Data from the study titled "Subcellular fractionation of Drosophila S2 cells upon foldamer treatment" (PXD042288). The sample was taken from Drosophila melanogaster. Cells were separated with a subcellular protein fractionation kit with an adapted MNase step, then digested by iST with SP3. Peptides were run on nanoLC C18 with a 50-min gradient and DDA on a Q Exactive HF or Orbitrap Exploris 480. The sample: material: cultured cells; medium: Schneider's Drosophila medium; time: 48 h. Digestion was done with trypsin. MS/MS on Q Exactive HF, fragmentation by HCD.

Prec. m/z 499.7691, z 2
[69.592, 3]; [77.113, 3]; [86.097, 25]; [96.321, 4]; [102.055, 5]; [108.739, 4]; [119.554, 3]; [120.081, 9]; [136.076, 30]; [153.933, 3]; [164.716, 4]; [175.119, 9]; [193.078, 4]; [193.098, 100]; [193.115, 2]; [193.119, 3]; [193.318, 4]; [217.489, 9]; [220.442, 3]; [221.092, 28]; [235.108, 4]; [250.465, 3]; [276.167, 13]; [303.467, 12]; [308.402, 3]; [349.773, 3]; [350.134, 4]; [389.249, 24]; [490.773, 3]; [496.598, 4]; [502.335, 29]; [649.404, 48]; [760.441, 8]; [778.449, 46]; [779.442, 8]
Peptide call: GYEFLLTR (99%)
PTMs: none; Elemental formula: C47H71N11O13; Calculated monoisotopic mass: 997.5233 Da; Precursor error: +0.4 ppm; Precursor neutral mass: 997.524 Da
Identified fragments:
y1 175.119
y2 276.167
y3 389.249
y4 502.335
y5 649.404
y6 778.449
b2 221.092
b3 350.134
y6-H2O 760.441
a2 193.098
imm(L/I) 86.097
imm(E) 102.055
imm(F) 120.081
imm(Y) 136.076